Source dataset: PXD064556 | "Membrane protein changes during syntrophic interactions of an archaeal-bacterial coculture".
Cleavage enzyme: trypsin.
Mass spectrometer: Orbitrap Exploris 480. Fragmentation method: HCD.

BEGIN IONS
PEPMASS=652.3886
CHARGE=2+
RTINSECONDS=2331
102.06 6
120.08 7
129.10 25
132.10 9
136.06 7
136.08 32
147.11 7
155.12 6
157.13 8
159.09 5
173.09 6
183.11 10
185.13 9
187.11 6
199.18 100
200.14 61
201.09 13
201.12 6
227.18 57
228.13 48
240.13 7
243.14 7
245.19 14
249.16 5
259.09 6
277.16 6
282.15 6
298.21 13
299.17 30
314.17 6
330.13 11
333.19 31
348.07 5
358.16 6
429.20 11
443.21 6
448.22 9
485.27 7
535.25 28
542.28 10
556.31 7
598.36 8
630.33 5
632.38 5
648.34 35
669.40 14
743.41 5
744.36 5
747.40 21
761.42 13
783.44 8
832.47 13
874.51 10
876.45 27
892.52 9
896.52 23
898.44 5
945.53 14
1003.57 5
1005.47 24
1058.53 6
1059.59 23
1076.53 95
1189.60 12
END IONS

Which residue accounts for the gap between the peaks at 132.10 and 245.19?
With a residue mass of 113.08, leucine or isoleucine (L/I) matches the gap of 113.09.

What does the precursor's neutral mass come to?
The m/z less the proton mass (1.00728), all multiplied by 2, is 1302.763 Da.

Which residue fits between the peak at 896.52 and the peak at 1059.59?
The match is tyrosine (Y): gap 163.07, residue mass 163.06.

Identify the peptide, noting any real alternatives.
NLALENKLYLL - 0.99

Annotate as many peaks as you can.
102.06  E immonium
132.10  y1
136.08  Y immonium
200.14  a2
227.18  y2-H2O
228.13  b2
245.19  y2
282.15  b3-NH3
298.21  LAL internal
299.17  b3
314.17  ALE internal
485.27  LENK internal
783.44  b7
874.51  y7-H2O
892.52  y7
896.52  b8
1059.59  b9

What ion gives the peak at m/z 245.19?
At m/z 245.19: y2, corresponding to the last 2 residues (LL), charge 1+.

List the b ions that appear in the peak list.
b2, b3, b7, b8 and b9.

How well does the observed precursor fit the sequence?
theoretical_mz=652.3846; error=+6.1 ppm.